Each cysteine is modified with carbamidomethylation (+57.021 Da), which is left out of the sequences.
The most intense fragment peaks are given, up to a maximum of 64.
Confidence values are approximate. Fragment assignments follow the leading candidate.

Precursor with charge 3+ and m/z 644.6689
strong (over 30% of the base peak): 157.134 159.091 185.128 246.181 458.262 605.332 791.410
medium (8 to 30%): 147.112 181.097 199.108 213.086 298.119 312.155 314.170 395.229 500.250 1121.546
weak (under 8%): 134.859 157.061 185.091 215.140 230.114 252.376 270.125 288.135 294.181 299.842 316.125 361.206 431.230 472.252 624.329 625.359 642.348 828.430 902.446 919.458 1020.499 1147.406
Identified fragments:
147.112 → y(1) +K
246.181 → y(2) +V
361.206 → y(3) +D
458.262 → y(4) +P
605.332 → y(5) +F
791.410 → y(6) +W
919.458 → y(7) +Q
1020.499 → y(8) +T
1121.546 → y(9) +T
185.128 → b(2) +AL
314.170 → b(3) +E
500.250 → b(4) +W
902.446 → y(7)-NH3
157.134 → a(2)
472.252 → a(4)
181.097 → int PT-H2O
185.091 → int PD-CO
199.108 → int PT
213.086 → int PD
215.140 → int TL
230.114 → int TQ
312.155 → int PDV
642.348 → int PTLTTQ
159.091 → immonium W
Putative peptide: ALEWPTLTTQWFPDVK, probability 99%
Molecular formula: C93H134N20O25; Monoisotopic mass: 1930.9829 Da; Precursor error: +1.0 ppm; Bond coverage: 12 of 15; Source protein: Histone-binding protein RBBP4-like N-terminal domain-containing protein (SMACR_06531, A0A8S8ZW92); Protein positions: 48-63; Measured neutral mass: 1930.985 Da; Peptide ends: one end was not made by the enzyme; Order not shown by the fragments: A1-L2, P5-L7

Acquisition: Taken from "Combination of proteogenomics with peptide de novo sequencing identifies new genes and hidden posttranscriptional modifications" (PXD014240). Organism of origin: Sordaria macrospora. Sample conditions: strain: R19027 (wild type); genotype: wild type; genome: PRJNA391581; material: mycelium; time: 7 days; medium: BMM liquid medium; method: trypsin digestion, pH 8. Enzyme used for proteolysis: trypsin.